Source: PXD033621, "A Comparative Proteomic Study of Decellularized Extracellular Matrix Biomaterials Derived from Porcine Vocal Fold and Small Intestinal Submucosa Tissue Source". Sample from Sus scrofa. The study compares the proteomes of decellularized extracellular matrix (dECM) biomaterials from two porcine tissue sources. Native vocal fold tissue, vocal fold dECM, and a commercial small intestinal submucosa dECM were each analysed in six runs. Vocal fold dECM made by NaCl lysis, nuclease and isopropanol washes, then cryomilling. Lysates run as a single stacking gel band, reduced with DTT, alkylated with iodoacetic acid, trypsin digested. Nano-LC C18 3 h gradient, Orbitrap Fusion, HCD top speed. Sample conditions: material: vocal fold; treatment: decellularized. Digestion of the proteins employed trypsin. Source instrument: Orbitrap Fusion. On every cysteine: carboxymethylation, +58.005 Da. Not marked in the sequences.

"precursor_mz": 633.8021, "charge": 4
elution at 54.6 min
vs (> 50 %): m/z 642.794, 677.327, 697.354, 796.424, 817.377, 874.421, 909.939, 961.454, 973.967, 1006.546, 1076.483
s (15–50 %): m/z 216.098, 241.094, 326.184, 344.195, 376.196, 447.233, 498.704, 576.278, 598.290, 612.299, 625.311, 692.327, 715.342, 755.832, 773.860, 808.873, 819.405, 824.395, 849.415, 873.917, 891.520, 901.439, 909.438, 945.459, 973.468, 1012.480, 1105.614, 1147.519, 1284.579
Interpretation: GGSGLNTGAALSYVHAN(+0.98)HFTEAGGSR 98%
Precursor error: +0.1 ppm; Bonds covered: 15 of 25; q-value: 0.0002; Order not shown by the fragments: G1-T7, G8-A9, G23-R26
Peaks accounted for:
216.098: internal NT
241.094: b4-H2O
376.196: y4
447.233: y5
576.278: y6
642.794: y12²⁺
677.327: y7
692.327: y13²⁺
715.342: b9
773.860: y14²⁺
817.377: y15²⁺
824.395: y8
873.917: y16²⁺
874.421: y16²⁺ isotope
909.438: y17²⁺
909.939: y17²⁺ isotope
961.454: y9
973.468: y19²⁺
973.967: y19²⁺ isotope
1076.483: y10
1147.519: y11
1284.579: y12